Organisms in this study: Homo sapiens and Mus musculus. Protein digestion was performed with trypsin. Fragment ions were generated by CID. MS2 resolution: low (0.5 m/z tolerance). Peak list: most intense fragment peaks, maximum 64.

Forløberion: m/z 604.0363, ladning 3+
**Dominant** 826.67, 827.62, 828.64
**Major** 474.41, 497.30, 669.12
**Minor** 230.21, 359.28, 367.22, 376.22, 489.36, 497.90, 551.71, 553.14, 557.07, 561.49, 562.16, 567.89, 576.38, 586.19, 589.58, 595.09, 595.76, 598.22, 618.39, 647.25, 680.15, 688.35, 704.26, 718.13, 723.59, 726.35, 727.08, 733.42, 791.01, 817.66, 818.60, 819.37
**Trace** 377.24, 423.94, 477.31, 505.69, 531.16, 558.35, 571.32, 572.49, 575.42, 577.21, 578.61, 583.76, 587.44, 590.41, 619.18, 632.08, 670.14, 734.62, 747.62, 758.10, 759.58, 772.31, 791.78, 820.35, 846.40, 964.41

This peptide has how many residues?
9 residues.

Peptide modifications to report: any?
Yes, this peptide carries a TMT 6/10/11-plex tag on the N-terminus, a TMT 6/10/11-plex tag on K8 and a TMT 6/10/11-plex tag on K9.

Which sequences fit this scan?
[+229.1629]-EDTLEFLK[+229.1629]K[+229.1629]
Probability correct: 0.99
Alternatives: none in contention

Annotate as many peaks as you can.
669.12 y7++, 474.41 b2, 497.30 y4++, 817.66 b5, 376.22 y1, 598.22 precursor-H2O+++, 718.13 b8++, 726.35 y8++, 359.28 b1, 818.60 b5 M+1, 562.16 y5++, 688.35 b4, 575.42 b3, 377.24 y1 M+1